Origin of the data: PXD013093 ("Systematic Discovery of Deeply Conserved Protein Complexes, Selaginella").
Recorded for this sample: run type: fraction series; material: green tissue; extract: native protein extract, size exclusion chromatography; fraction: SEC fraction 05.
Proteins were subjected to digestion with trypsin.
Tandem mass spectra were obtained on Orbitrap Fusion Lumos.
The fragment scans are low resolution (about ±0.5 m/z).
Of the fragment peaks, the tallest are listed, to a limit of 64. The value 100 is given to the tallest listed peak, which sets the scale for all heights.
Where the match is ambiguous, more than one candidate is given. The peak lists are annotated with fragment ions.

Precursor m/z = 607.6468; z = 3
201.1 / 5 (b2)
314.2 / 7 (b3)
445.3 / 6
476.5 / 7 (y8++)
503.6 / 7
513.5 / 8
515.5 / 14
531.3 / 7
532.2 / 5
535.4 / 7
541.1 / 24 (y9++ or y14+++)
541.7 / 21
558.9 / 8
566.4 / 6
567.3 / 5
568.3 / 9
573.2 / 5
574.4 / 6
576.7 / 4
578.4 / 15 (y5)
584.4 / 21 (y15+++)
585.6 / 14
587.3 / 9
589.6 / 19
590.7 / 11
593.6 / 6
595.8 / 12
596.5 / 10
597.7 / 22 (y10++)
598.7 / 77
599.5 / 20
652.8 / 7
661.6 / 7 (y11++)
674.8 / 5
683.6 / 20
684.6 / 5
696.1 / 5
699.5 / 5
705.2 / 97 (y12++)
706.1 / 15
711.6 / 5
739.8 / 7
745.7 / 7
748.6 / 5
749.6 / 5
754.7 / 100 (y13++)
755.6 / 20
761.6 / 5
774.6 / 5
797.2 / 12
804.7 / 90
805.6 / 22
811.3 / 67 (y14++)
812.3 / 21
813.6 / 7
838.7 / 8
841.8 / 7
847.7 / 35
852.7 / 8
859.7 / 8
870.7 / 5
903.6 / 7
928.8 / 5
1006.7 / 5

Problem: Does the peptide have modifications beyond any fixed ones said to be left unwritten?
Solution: The answer is no.

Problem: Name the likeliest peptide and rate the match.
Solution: AEIVSQLEHHVSTSQR
Assignment confidence: 0.99

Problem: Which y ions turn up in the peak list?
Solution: y5, y8, y10, y11, y12, y13, y14 and y15.

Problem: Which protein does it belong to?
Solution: DUF1640 domain-containing protein (SELMODRAFT_68264, D8QYT9), residues 71 to 86.

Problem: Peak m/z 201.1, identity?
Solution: m/z 201.1 is identified as b2, representing the first 2 residues (AE), charge 1+.

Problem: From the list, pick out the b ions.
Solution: b2 and b3.